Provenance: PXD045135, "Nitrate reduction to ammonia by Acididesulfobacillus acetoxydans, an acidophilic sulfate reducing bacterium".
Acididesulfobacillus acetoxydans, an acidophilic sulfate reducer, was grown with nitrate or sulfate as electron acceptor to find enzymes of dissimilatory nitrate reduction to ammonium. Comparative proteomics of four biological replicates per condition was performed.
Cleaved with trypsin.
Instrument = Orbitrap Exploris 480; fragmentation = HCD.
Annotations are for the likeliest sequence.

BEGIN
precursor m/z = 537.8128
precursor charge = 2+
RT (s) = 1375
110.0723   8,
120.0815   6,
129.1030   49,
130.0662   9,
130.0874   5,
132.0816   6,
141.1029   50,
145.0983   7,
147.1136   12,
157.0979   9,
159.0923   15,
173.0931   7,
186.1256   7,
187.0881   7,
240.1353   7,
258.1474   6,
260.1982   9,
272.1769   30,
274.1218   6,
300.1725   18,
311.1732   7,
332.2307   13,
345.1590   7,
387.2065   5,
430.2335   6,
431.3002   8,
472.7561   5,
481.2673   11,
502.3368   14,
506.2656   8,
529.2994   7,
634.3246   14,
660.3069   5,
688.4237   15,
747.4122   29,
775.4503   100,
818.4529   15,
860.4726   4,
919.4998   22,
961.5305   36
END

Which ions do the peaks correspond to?
mz,ion
775.45,y7+
129.10,y1-H2O+
961.53,y8+
272.18,a2+
300.17,b2+
688.42,y6+
159.09,imm W
502.34,y5+
332.23,y3+
147.11,y1+
481.27,y8++
431.30,y4+
529.30,prec-NH3++
345.16,int. SWA
186.13,int. GK
274.12,int. WS
387.21,b3+
130.09,y1-NH3+
472.76,y8-NH3++

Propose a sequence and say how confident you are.
IWSWAVGKK [99%]
Another precursor seems to contribute: GVTALQMDIK/2 at m/z 538.30, with b2+ 157.10, b3+ 258.15, y2+ 260.20, y4+ 506.27, y5+ 634.32, y6+ 747.41, y7+ 818.45, y8+ 919.50